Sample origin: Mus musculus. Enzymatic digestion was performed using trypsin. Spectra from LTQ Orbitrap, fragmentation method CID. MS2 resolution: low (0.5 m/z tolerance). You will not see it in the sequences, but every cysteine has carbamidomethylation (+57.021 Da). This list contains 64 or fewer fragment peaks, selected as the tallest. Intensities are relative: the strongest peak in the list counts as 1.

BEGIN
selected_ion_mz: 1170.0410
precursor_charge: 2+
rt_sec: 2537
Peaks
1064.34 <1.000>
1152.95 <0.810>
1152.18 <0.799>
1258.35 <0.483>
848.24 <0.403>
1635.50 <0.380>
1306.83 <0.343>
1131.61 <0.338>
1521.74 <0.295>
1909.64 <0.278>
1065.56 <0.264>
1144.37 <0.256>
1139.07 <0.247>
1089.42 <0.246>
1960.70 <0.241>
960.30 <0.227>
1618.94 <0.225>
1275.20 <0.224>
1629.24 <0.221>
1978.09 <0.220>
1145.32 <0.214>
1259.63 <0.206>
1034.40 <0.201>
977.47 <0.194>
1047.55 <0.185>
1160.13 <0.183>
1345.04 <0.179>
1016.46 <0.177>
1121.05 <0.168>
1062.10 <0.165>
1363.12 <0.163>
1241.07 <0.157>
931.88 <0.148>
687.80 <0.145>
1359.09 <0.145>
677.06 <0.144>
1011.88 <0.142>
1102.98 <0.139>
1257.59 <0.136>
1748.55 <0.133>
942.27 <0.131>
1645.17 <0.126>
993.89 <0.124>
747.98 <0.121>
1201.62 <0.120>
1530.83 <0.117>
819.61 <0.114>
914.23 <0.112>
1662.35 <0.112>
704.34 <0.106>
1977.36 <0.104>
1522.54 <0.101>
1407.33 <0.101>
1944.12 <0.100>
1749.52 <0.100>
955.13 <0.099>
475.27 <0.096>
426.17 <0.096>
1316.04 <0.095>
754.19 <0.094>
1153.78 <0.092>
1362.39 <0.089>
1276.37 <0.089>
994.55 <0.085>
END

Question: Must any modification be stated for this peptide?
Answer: No.

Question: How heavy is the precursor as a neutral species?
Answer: 2338.067 Da [(m/z − 1.00728) × 2].

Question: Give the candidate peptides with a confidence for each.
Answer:
  TDTLCLNNTEISENGSDLSQK - secure

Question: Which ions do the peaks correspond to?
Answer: 475.27 (y4) | 677.06 (y6) | 704.34 (b6) | 848.24 (y8) | 914.23 (b8-H2O) | 955.13 (y17 2+) | 960.30 (y9-NH3) | 977.47 (y9) | 1016.46 (b9-NH3) | 1062.10 (y19 2+) | 1064.34 (y10) | 1144.37 (b10-H2O) | 1145.32 (b10-H2O isotope) | 1257.59 (b11-H2O) | 1306.83 (y12) | 1362.39 (b12) | 1521.74 (y14) | 1635.50 (y15) | 1748.55 (y16) | 1749.52 (y16 isotope) | 1960.70 (b18-NH3)

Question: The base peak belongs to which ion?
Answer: The m/z 1064.34 peak is y10, meaning the last 10 residues (SENGSDLSQK), charge 1+.

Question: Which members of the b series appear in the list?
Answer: b6 and b12.

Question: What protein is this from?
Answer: Ankycorbin (Rai14, Q9EP71), residues 465 to 485.

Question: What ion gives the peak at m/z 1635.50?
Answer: m/z 1635.50 is due to y15, that is, the last 15 residues (NNTEISENGSDLSQK), charge 1+.